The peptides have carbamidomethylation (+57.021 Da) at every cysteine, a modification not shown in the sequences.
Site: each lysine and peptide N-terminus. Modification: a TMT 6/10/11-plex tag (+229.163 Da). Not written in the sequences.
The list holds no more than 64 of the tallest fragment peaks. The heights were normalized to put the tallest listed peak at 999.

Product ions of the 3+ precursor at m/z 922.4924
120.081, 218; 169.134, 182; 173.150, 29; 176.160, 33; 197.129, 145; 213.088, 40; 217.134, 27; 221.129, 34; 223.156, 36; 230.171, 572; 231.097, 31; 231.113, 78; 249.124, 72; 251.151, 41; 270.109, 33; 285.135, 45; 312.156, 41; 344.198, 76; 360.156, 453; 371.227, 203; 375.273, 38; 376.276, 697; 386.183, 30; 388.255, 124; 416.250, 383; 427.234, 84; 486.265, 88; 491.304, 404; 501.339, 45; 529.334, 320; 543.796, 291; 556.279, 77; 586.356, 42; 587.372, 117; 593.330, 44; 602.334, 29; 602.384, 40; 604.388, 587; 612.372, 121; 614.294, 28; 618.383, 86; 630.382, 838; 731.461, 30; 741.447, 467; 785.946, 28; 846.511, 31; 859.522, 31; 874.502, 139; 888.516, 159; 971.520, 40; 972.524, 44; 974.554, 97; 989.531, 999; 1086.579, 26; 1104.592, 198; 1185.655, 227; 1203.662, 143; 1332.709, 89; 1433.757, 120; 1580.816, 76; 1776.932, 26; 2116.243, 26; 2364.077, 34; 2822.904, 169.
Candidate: WLTPFDPVFTEVDTFHLDK
Reliability: 99%
Modifications: only the fixed ones
Precursor error: +1.3 ppm
Share of listed intensity explained: 90%
From protein: Protein Z-dependent protease inhibitor (SERPINA10, Q9UK55)
Organism: Homo sapiens
Precursor neutral mass: 2764.455 Da
Ion assignments:
ion	m/z
y1+	376.276
y2+	491.304
y3+	604.388
y4+	741.447
y4++	371.227
y5+	888.516
y7+	1104.592
y8+	1203.662
y8++	602.334
y11+	1580.816
b1+	416.250
b2+	529.334
b3+	630.382
b5+	874.502
b6+	989.531
b7+	1086.579
b8+	1185.655
b9+	1332.709
b10+	1433.757
y7-H2O++	543.796
y8-H2O++	593.330
b3-H2O+	612.372
b6-H2O+	971.520
a1+	388.255
a2+	501.339
a3+	602.384
a5+	846.511
int(PV-CO)	169.134
int(PV)	197.129
int(DP)	213.088
int(FT-CO)	221.129
int(HL-CO)	223.156
int(TE)	231.097
int(FT-H2O)	231.113
int(FT)	249.124
int(HL)	251.151
int(FH)	285.135
int(DPV)	312.156
int(PVF)	344.198
int(PFD)	360.156
int(TFH)	386.183
int(PFDPV)	556.279
imm F	120.081
cleaved tag	230.171
b6-H2O+ iso1	972.524

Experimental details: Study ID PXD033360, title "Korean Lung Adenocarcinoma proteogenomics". The sample was prepared from Homo sapiens. Sample conditions: material: lung tissue; clinical group: never-smoker lung adenocarcinoma without EGFR or ALK alteration; extract: tryptic peptides, high-pH reversed-phase fraction, global proteome; fraction: 10. Enzymatic digestion was performed using trypsin. The spectra come from Q Exactive, and fragmentation was by HCD.